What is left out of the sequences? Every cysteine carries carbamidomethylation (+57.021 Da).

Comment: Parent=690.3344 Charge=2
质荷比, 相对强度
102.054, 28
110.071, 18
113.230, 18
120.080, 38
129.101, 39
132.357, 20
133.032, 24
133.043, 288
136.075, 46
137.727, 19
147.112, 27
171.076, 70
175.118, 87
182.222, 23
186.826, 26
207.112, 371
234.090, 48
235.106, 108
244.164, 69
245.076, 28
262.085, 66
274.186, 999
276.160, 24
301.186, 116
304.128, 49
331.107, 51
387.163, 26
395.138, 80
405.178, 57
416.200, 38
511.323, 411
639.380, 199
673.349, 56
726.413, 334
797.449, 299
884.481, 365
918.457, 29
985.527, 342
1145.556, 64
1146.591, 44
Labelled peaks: {"y(1)": 147.112, "y(2)": 244.164, "y(3)": 301.186, "y(5)": 511.323, "y(7)": 639.380, "y(8)": 726.413, "y(9)": 797.449, "y(10)": 884.481, "y(11)": 985.527, "y(12)": 1145.556, "b(2)": 235.106, "b(3)": 395.138, "y(1)-H2O": 129.101, "a(2)": 207.112, "CT-CO internal": 234.090, "CT internal": 262.085, "immonium F": 120.080, "immonium C(cam)": 133.043}
What it could be:
1. SFCTSASGAPLGPK	99%
Molecular formula: C59H94N16O20S | Theoretical neutral mass: 1378.6551 Da | Mass error: -0.6 ppm | Intensity explained: 65% | Bond coverage: 10 of 13 | Precursor neutral mass: 1378.654 Da

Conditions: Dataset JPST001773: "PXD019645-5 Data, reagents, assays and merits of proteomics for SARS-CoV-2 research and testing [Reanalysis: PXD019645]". Peptides were produced with trypsin as the protease. Spectra from Orbitrap Fusion Lumos.